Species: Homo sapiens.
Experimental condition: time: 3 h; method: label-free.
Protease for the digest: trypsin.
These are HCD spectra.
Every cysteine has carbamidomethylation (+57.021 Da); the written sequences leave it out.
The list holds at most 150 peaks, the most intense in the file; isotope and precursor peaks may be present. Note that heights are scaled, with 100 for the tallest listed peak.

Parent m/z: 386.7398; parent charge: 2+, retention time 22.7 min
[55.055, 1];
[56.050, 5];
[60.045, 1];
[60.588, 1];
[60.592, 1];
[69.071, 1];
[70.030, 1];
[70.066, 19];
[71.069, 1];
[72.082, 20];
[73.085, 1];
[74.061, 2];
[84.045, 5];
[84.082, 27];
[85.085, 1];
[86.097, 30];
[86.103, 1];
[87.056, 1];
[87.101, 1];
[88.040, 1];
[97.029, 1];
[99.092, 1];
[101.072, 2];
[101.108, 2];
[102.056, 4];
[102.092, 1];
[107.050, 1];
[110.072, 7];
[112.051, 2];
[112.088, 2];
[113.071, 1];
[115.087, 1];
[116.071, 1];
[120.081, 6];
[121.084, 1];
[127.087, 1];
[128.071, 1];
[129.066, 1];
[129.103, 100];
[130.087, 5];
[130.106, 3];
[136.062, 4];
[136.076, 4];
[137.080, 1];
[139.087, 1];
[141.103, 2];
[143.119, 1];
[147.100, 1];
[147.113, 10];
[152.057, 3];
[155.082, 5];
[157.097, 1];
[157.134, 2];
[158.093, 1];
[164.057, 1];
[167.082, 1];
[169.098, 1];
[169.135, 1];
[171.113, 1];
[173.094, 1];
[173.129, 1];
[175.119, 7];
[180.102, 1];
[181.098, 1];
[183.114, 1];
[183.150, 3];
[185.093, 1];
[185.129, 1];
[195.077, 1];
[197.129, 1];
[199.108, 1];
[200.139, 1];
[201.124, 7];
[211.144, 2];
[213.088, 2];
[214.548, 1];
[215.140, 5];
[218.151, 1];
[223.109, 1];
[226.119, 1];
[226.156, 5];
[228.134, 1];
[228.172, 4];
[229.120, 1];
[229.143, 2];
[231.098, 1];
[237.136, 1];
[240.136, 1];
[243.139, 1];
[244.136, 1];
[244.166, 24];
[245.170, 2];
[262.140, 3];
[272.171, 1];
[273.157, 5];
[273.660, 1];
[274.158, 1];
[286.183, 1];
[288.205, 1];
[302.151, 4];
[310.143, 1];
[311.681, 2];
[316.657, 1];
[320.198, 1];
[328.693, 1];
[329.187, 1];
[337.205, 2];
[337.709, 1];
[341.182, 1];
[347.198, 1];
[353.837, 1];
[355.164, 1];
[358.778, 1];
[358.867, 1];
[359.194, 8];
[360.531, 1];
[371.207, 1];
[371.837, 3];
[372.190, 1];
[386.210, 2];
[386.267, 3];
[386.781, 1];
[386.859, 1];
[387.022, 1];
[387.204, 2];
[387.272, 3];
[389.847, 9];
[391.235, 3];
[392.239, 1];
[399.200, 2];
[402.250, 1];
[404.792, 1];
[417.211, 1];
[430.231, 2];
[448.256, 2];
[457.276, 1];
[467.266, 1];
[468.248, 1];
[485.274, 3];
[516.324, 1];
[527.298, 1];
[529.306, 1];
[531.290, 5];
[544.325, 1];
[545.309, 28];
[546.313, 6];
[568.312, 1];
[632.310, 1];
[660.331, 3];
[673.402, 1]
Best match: VKPGFPK (firm)
Modifications: none
Chemical formula: C38H61N9O8
Error: +1.0 ppm
Bonds covered: 6 of 6
Protein's organism: Homo sapiens
Order taken from the database: none
Peak labels: 70.066 P immonium, 71.069 P immonium 13C, 72.082 V immonium, 73.085 V immonium 13C, 84.082 K-NH3 immonium, 85.085 K-NH3 immonium 13C, 101.108 K immonium, 120.081 F immonium, 121.084 F immonium 13C, 129.103 y_1-H2O, 130.087 y_1-NH3, 130.106 y_1-H2O 13C, 147.113 y_1, 183.114 b_4-NH3++, 211.144 b_2-NH3, 226.156 y_2-H2O, 228.172 b_2, 244.166 y_2, 245.170 y_2 13C, 273.157 y_5++, 273.660 y_5++ 13C, 274.158 y_5++ 13C2, 302.151 int(PGF), 328.693 y_6-NH3++, 337.205 y_6++, 337.709 y_6++ 13C, 391.235 y_3, 392.239 y_3 13C, 399.200 int(PGFP), 448.256 y_4, 529.306 b_5, 545.309 y_5, 546.313 y_5 13C, 673.402 y_6
Probable second peptide in the scan: KNEIM[Oxidation]VAPDK [z=3] - 262.140 y_2, 359.194 y_3, 372.190 b_3, 430.231 y_4, 485.274 b_4, 632.310 b_5